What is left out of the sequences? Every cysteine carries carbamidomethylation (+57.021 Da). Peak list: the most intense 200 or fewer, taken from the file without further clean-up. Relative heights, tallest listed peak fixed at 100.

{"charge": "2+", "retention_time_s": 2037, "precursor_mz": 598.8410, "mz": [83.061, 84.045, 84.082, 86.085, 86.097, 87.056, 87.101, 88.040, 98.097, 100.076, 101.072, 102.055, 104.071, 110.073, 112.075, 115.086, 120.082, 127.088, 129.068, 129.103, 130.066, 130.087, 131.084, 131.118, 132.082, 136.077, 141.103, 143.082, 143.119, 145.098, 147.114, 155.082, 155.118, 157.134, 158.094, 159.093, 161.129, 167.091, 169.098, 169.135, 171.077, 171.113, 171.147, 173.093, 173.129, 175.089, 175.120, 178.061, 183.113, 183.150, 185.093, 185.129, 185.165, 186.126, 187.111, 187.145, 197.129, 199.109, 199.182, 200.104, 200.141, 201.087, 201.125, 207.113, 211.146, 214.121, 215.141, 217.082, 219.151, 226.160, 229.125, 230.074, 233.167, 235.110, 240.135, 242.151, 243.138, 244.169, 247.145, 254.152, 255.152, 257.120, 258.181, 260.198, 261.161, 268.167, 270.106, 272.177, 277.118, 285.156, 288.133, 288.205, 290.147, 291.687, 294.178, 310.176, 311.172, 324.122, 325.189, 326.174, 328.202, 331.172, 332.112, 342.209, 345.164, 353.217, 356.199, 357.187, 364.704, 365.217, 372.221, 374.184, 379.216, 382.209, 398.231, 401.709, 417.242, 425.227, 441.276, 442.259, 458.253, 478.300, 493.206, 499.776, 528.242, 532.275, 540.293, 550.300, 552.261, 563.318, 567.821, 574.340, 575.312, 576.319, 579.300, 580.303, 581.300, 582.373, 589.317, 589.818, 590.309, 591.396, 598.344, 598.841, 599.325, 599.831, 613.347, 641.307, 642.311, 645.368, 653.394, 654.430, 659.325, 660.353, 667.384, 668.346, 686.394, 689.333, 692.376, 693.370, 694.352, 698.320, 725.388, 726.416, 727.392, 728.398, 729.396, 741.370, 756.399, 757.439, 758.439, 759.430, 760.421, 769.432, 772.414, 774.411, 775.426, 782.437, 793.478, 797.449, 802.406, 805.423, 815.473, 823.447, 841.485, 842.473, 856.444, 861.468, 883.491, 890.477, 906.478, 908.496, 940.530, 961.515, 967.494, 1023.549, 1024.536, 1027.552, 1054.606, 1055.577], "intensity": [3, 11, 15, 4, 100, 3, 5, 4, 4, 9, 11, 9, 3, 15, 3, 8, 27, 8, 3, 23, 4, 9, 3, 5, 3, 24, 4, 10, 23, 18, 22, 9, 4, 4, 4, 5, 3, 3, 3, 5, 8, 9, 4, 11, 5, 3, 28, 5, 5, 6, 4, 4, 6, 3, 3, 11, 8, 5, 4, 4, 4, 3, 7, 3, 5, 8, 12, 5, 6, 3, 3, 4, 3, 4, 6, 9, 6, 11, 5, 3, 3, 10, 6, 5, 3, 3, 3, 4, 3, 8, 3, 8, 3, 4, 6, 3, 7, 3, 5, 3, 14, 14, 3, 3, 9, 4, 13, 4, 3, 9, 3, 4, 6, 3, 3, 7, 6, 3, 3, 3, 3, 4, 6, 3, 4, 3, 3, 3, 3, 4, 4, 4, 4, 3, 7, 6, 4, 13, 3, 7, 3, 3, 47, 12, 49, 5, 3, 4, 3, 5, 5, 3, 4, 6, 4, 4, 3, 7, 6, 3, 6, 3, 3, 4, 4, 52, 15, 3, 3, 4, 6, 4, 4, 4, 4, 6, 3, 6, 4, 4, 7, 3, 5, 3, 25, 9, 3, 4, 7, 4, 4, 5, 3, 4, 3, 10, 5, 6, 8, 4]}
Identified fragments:
175.120: y1 +R
417.242: y3 +LE
532.275: y4 +D
728.398: y6 +PV
364.704: y6^2
841.485: y7 +L
1054.606: y10 +GGV
563.318: y11^2 +A
143.082: b2 +AA
200.104: b3 +G
257.120: b4 +G
356.199: b5 +V
158.094: y1-17
115.086: a2
328.202: a5
598.841: p^2
214.121: internal GGV
285.156: internal AGGV
84.045: immonium E-18
86.097: immonium L/I
88.040: immonium D
102.055: immonium E
87.101: immonium L/I 13C
729.396: y6 13C
Rank 1: AAGGVLPVDLER (prob. 99%)
Molecular formula: C52H89N15O17; Theoretical neutral mass: 1195.6561 Da; Error: +9.5 ppm; Matched intensity: 26%; Bond coverage: 9 of 11; Observed mass: 1195.667 Da; Stretches of unproven order: P7-V8, L10-E11

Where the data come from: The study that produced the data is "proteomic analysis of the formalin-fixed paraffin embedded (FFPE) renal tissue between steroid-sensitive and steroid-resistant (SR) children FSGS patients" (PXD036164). The biological source of the sample is Homo sapiens. Sample details: material: kidney biopsy, formalin-fixed paraffin-embedded; clinical group: focal segmental glomerulosclerosis (children). The sample was digested using trypsin. Mass spectrometer: Q Exactive HF. Fragmentation method: HCD.